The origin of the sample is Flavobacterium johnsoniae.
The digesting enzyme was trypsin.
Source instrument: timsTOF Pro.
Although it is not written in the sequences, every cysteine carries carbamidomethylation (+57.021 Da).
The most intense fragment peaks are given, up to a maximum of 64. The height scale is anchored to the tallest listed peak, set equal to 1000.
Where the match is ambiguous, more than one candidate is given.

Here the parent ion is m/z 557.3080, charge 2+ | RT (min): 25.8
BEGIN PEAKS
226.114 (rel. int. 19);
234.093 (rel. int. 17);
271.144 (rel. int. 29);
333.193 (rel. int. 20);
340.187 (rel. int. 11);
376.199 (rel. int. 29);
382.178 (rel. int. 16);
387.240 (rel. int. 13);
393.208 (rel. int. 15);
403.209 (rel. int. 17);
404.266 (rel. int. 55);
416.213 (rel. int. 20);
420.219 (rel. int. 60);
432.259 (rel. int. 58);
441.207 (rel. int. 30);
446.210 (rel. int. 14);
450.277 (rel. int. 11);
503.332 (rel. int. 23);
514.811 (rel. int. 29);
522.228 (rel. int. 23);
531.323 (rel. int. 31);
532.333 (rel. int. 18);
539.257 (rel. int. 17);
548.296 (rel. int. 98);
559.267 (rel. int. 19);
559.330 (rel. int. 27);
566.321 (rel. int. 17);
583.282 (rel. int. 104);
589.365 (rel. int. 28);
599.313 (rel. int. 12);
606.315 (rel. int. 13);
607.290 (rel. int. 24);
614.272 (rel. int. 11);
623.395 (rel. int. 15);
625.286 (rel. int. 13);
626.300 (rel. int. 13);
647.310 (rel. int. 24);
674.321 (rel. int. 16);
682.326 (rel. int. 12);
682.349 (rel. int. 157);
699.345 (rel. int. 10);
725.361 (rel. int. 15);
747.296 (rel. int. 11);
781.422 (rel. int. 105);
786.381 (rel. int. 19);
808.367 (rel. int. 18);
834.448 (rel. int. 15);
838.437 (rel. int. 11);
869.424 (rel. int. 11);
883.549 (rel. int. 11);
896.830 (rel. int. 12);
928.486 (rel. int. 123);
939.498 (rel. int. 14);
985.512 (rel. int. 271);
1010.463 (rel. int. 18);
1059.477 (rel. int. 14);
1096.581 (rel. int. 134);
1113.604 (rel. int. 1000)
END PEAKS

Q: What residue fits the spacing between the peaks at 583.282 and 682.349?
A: It works out to 99.067, which fits valine (V) (residue mass 99.068).

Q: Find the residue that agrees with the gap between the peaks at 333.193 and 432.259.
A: Between the peaks lies a gap of 99.066, matching valine (V), for which the residue mass is 99.068.

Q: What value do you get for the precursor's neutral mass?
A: Neutral mass = 2 × (m/z − 1.00728) = 1112.601 Da.

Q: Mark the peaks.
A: y4 at 420.219 | y5 at 583.282 | y6 at 682.349 | y7 at 781.422 | y8 at 928.486 | y9 at 985.512 | b3 at 333.193 | b4 at 432.259 | b5 at 531.323 | b9 at 939.498 | b8-H2O at 834.448 | a4 at 404.266 | a5 at 503.332 | precursor-H2O++ at 548.296 | precursor at 1113.604

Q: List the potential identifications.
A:
1) KGFVVYGTSR, 99%